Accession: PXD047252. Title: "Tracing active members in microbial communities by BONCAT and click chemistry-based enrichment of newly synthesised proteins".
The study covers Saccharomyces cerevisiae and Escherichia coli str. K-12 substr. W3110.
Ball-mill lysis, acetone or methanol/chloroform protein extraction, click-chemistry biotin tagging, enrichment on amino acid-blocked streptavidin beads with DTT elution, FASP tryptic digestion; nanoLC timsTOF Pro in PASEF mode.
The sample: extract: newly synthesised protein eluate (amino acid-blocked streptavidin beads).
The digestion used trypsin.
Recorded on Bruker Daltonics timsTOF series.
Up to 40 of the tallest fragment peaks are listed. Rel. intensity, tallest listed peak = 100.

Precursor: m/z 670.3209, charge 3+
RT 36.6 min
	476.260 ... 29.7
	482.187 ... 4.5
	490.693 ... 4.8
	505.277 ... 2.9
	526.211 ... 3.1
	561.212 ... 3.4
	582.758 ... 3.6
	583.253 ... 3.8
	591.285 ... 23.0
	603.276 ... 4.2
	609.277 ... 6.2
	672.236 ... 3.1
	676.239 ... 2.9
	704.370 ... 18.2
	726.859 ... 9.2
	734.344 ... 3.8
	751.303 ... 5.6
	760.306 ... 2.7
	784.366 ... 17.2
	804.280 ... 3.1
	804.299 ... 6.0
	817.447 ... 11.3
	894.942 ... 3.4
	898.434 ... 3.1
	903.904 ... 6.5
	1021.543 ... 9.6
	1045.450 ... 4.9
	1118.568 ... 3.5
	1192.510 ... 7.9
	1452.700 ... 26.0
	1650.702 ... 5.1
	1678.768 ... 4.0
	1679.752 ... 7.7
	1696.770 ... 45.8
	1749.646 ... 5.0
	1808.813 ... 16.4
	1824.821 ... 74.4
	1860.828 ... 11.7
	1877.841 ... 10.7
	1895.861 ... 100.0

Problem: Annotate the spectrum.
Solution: 476.260 y4 | 591.285 y5 | 704.370 y6 | 817.447 y7 | 1021.543 y9 | 1452.700 y12 | 726.859 y12^2+ | 784.366 y13^2+ | 1696.770 y14 | 1824.821 y15 | 1895.861 y16 | 1192.510 b10 | 1118.568 y10-H2O | 1678.768 y14-H2O | 1679.752 y14-NH3 | 903.904 y15-H2O^2+ | 1877.841 y16-H2O

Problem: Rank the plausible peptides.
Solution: IAQEDC[+57.0215]RN[+0.9840]GFLLDGFPR
How sure: 0.99
Alternative assignments: none in contention

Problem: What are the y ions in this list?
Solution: y4, y5, y6, y7, y9, y12, y13, y14, y15 and y16.

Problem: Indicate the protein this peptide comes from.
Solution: Adenylate kinase (adk, P69442, Escherichia coli), residues 72 to 88.

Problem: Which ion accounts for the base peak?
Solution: At m/z 1895.861 the ion is y16, which denotes the last 16 residues (AQEDCRNGFLLDGFPR), charge 1+.

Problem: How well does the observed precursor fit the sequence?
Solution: The m/z should be 670.3230 in theory, so the error is -3.2 ppm.